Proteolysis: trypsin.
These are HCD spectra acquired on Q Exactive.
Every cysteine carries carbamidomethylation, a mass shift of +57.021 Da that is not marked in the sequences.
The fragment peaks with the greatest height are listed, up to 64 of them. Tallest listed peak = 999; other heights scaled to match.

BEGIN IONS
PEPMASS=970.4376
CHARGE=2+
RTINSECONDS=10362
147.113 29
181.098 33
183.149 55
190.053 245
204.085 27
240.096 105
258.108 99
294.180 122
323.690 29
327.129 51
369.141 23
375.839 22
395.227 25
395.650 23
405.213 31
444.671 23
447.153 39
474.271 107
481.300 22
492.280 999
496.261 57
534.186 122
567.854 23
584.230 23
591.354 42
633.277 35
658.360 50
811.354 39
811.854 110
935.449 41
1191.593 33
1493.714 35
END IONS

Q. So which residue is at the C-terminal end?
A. Lysine, symbol K.

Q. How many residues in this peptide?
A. Residues: 16.

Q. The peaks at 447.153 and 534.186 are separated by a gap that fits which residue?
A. The residue mass of serine (S) is 87.032, which matches the gap of 87.033.

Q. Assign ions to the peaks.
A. 147.113 y1 | 190.053 b1 | 240.096 internal EQ-H2O | 258.108 internal EQ | 294.180 y2 | 395.227 y3 | 447.153 b3 | 474.271 y4-H2O | 492.280 y4 | 534.186 b4 | 591.354 y5 | 1191.593 y10 | 1493.714 y13

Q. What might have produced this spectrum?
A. [Acetyl]-M[Oxidation]EQSSQQQDTQVPTFK
Estimated probability: 99%
Other candidates: none close

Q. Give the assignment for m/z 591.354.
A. mz=591.354; ion=y5; description=the last 5 residues (VPTFK), charge 1+

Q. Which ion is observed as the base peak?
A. The ion y4 gives the peak at m/z 492.280; it corresponds to the last 4 residues (PTFK), charge 1+.